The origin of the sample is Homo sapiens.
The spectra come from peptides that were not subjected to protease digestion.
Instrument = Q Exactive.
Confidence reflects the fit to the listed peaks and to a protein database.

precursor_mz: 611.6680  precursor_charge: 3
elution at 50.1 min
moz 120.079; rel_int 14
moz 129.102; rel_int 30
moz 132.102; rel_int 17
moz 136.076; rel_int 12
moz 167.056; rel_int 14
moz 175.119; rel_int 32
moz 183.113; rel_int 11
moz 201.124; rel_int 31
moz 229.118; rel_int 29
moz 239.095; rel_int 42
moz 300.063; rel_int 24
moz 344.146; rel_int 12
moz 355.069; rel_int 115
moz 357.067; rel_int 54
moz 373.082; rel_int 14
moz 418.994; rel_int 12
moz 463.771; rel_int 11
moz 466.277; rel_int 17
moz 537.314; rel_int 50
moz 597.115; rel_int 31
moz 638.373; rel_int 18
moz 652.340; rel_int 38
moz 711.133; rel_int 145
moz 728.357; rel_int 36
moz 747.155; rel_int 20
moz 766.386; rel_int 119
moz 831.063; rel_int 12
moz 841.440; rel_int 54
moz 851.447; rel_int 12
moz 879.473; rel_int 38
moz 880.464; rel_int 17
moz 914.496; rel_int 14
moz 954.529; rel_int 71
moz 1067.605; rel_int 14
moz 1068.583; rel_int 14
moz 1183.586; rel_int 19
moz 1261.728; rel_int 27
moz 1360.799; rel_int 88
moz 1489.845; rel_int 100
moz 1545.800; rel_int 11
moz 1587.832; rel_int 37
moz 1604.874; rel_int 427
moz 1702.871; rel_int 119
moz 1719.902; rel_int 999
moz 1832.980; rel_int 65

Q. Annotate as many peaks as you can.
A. y1 +R (175.119), y3 +YK (466.277), y4 +A (537.314), y5 +D (652.340), y6 +N (766.386), y7 +I (879.473), y10 +RIL (1261.728), y11 +V (1360.799), y12 +E (1489.845), y13 +D (1604.874), y14 +D (1719.902), b2 +ID (229.118), b3 +D (344.146), b6 +EVR (728.357), b7 +I (841.440), b8 +L (954.529), b9 +I (1067.605), y13-NH3 (1587.832), y14-NH3 (1702.871), y14-H2O 2+ (851.447), a2 (201.124), p (1832.980), imm(Y) (136.076)

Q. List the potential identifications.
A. {"IDDEVRILINDAYKR": "99%"}

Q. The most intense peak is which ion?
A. The ion at m/z 1719.902 is y14, corresponding to the last 14 residues (DDEVRILINDAYKR), charge 1+.

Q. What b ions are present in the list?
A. b2, b3, b6, b7, b8 and b9.

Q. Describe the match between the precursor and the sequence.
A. The theoretical m/z is 611.6670, which gives an error of +1.6 ppm.